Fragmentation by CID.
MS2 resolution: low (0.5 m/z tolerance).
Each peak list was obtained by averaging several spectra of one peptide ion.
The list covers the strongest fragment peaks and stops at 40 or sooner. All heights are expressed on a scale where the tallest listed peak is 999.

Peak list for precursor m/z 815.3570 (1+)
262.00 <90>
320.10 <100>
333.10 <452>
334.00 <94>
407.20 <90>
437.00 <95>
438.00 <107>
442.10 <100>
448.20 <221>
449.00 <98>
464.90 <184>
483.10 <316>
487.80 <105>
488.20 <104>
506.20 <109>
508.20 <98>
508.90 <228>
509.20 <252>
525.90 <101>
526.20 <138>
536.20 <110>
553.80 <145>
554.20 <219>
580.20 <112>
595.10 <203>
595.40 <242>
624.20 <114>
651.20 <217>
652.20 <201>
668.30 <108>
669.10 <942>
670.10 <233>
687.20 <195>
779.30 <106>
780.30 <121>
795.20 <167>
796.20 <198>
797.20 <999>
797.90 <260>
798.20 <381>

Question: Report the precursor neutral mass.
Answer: Mass (neutral) 814.350 Da, computed as (m/z − 1.00728) × 1.

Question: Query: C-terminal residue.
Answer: Residue: lysine (K).

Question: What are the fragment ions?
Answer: y2 +DK (262.00), y3 +A (333.10), y4 +D (448.20), y5 +F (595.10), b4 (483.10), b5 +A (554.20), b6 +D (669.10), b5-18 (536.20), b6-18 (651.20), a5 (526.20), parent-18 (797.20), b6 M+1 (670.10)

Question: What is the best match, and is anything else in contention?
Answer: YGFDADK
How sure: 0.99

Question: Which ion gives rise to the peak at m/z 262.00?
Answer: The ion at m/z 262.00 is y2, corresponding to the last 2 residues (DK), charge 1+.

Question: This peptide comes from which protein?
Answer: Mannitol-1-phosphate 5-dehydrogenase (mtlD, P09424), residues 263 to 269.